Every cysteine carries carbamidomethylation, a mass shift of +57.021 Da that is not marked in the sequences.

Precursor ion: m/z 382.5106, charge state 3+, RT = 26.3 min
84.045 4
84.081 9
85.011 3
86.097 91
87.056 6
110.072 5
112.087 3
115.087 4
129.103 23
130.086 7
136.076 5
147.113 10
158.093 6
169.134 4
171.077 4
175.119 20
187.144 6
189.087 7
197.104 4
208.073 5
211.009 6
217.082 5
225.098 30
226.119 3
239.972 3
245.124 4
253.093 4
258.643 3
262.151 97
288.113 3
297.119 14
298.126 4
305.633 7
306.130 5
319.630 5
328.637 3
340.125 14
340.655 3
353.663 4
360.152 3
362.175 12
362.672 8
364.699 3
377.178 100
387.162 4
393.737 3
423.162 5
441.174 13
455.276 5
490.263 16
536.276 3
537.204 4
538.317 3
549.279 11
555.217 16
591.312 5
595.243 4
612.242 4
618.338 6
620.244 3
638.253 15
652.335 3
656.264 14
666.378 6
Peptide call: SHDTNTIDSR 0.99
Molecular formula: C44H72N16O20 | Calculated mass: 1144.5109 Da | Share of listed intensity explained: 69% | Backbone bonds with an ion: 8 of 9 | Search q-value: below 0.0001 | Taxon: Staphylococcus aureus | Neutral mass: 1144.510 Da
Ions assigned: 175.119 -> y1 +R | 262.151 -> y2 +S | 377.178 -> y3 +D | 490.263 -> y4 +I | 591.312 -> y5 +T | 225.098 -> b2 +SH | 340.125 -> b3 +D | 441.174 -> b4 +T | 555.217 -> b5 +N | 656.264 -> b6 +T | 328.637 -> b6^2+ | 158.093 -> y1-NH3 | 245.124 -> y2-NH3 | 360.152 -> y3-NH3 | 423.162 -> b4-H2O | 537.204 -> b5-H2O | 638.253 -> b6-H2O | 319.630 -> b6-H2O^2+ | 197.104 -> a2 | 189.087 -> internal DT-CO | 217.082 -> internal DT | 253.093 -> internal HD | 86.097 -> L/I immonium | 87.056 -> N immonium | 110.072 -> H immonium | 112.087 -> R-NH3 immonium

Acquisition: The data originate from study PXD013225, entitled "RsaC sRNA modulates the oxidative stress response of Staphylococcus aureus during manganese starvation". The origin of the sample is Staphylococcus aureus. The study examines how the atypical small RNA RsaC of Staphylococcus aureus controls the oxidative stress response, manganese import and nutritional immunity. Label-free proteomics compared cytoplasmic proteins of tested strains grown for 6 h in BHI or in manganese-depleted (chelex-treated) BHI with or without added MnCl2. The sample: material: cytoplasmic proteins; method: label-free nanoLC-MS/MS. Enzyme used for proteolysis: trypsin.